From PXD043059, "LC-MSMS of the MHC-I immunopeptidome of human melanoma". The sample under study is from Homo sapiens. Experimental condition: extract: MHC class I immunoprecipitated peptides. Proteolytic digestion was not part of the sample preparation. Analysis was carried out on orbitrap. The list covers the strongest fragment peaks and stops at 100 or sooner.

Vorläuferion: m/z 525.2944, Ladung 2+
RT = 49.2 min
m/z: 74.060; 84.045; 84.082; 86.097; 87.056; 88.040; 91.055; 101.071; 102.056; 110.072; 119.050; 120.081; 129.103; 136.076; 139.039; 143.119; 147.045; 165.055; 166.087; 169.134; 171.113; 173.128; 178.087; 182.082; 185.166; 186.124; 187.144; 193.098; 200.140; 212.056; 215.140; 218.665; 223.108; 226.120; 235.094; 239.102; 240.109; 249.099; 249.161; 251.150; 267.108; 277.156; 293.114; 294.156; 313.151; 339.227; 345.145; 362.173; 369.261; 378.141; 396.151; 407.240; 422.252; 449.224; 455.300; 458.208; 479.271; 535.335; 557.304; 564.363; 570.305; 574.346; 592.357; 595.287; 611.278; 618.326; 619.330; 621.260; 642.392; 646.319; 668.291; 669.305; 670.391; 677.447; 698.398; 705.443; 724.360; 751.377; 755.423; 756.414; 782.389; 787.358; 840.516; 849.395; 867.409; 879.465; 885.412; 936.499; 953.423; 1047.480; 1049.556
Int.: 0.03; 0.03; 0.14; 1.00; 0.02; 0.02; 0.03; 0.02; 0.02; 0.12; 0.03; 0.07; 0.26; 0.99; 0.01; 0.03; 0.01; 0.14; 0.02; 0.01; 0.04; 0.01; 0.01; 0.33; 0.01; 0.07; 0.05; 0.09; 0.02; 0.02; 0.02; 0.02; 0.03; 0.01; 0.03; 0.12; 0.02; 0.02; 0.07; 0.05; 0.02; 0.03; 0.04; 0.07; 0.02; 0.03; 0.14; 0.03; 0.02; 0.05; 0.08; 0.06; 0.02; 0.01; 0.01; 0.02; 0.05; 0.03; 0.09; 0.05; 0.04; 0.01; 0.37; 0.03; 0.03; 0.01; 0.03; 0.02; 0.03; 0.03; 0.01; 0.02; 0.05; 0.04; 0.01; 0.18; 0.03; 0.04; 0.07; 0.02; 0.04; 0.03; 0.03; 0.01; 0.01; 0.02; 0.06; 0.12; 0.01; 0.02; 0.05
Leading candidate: IGKGVHLYY
Probability correct: 99%
Formula: C51H76N12O12
Precursor error: +3.5 ppm
Matched intensity: 63%
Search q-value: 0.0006
Order not fixed by the main ion series: G4-V5
Matched peaks:
m/z 84.082: immonium K-NH3
m/z 86.097: immonium L/I
m/z 110.072: immonium H
m/z 136.076: immonium Y
m/z 143.119: a2
m/z 171.113: b2
m/z 182.082: y1
m/z 186.124: internal GK
m/z 249.161: internal LY-CO
m/z 251.150: internal HL
m/z 277.156: internal LY
m/z 294.156: internal GVH
m/z 345.145: y2
m/z 407.240: internal GVHL
m/z 422.252: internal KGVH
m/z 455.300: b5
m/z 564.363: a6
m/z 574.346: b6-H2O
m/z 592.357: b6
m/z 595.287: y4
m/z 677.447: a7
m/z 705.443: b7
m/z 751.377: y6
m/z 879.465: y7
m/z 936.499: y8